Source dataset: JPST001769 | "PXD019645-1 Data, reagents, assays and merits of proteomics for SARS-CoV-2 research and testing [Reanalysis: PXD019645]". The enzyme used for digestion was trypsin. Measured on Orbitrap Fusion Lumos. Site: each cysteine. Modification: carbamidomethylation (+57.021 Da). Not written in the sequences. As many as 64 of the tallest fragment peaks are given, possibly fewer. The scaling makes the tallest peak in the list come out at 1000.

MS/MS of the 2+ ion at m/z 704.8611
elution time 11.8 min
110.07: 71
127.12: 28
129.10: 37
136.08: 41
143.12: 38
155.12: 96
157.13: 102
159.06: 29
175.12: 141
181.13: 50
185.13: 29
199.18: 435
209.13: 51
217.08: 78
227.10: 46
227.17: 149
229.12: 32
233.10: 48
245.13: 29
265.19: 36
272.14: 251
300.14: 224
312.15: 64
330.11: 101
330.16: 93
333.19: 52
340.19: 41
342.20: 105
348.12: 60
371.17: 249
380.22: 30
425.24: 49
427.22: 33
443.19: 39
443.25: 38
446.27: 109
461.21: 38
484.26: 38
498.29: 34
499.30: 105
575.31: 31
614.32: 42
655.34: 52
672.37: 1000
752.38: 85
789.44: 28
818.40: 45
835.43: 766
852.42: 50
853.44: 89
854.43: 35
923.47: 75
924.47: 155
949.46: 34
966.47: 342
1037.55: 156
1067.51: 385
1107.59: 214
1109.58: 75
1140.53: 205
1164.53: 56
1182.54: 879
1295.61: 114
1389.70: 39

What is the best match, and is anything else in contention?
1. ILDTMYPELSAR: confident, 99%

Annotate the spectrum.
immonium Y at 136.08, y1 at 175.12, a2 at 199.18, internal-DT at 217.08, internal-PE at 227.10, b2 at 227.17, internal-LD at 229.12, internal-TM at 233.10, y3 at 333.19, internal-PEL at 340.19, b3 at 342.20, internal-DTM at 348.12, b4-H2O at 425.24, b4 at 443.25, y4 at 446.27, internal-LDTM at 461.21, y5 at 575.31, y6-NH3 at 655.34, y6 at 672.37, y7-NH3 at 818.40, y7 at 835.43, y8 at 966.47, y9 at 1067.51, y10-H2O at 1164.53, y10 at 1182.54

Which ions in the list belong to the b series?
b2, b3 and b4.

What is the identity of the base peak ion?
At m/z 672.37 the ion is y6, which denotes the last 6 residues (PELSAR), charge 1+.

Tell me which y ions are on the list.
y1, y3, y4, y5, y6, y7, y8, y9 and y10.